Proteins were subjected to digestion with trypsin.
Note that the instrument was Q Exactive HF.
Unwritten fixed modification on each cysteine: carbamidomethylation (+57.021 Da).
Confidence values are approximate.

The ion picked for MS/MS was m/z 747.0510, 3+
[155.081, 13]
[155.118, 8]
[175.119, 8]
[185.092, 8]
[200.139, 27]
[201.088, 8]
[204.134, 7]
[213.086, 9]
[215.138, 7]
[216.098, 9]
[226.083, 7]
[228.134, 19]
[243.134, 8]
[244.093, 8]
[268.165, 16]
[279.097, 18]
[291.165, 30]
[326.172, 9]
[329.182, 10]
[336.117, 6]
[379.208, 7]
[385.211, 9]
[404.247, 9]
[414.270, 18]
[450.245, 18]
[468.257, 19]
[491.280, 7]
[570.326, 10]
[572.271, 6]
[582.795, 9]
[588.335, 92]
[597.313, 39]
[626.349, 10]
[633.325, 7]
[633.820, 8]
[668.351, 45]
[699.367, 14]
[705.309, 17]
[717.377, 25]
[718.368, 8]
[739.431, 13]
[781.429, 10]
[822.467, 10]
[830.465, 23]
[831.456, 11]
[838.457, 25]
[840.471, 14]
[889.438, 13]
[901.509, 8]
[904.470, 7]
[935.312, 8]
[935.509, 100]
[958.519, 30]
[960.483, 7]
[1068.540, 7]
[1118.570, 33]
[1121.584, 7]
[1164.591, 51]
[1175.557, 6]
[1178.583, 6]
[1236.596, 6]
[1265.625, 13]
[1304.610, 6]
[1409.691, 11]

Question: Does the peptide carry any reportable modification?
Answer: None to report.

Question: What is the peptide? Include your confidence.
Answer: KATLPDLTYDYGALEPSISGK - very strong

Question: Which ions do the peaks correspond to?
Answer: y2 = 204.134, y3 = 291.165, y4 = 404.247, y5 = 491.280, y6 = 588.335, y7 = 717.377, y8 = 830.465, y9 = 901.509, y10 = 958.519, y11 = 1121.584, y12 = 1236.596, b2 = 200.139, b4 = 414.270, b6 = 626.349, b7 = 739.431, b8 = 840.471, b10 = 1118.570, b13 = 1409.691, y6-H2O = 570.326, y7-H2O = 699.367, b8-H2O = 822.467, int. LPD = 326.172, int. DYG = 336.117, int. PDLTYD = 705.309

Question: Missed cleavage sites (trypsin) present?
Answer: Yes; the enzyme missed 1, after K1.

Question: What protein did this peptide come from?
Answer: Superoxide dismutase (ASPBRDRAFT_43960, A0A1L9UH95), residues 36 to 56.